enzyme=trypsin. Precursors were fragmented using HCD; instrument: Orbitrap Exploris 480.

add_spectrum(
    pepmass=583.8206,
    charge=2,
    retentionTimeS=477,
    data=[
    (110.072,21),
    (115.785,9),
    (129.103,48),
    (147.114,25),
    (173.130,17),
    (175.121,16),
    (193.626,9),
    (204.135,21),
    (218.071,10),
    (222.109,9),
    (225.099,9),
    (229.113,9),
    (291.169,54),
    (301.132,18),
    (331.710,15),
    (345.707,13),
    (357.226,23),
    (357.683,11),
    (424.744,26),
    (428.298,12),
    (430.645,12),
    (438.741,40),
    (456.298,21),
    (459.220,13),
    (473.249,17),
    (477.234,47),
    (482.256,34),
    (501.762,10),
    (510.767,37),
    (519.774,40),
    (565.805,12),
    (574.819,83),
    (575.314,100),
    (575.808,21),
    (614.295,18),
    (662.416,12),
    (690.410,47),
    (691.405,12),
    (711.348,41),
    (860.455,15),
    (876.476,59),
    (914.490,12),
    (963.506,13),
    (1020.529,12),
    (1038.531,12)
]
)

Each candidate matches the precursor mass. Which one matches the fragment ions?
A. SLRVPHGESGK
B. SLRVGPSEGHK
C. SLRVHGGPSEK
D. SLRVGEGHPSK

A. For the b and y ions, the match counts are 16 for A, 6 for B, 6 for C and 6 for D.

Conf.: 99%
Fragment assignments: 147.114 -> y1, 204.135 -> y2, 291.169 -> y3, 477.234 -> y5, 614.295 -> y6, 711.348 -> y7, 357.226 -> b3, 456.298 -> b4, 690.410 -> b6, 345.707 -> b6^2+, 876.476 -> b8, 438.741 -> b8^2+, 963.506 -> b9, 482.256 -> b9^2+, 1020.529 -> b10, 510.767 -> b10^2+, 129.103 -> y1-18, 459.220 -> y5-18, 473.249 -> b9-18^2+, 501.762 -> b10-18^2+, 173.130 -> a2, 428.298 -> a4, 662.416 -> a6, 574.819 -> parent-18^2+, 575.314 -> parent-17^2+, 110.072 -> imm(H)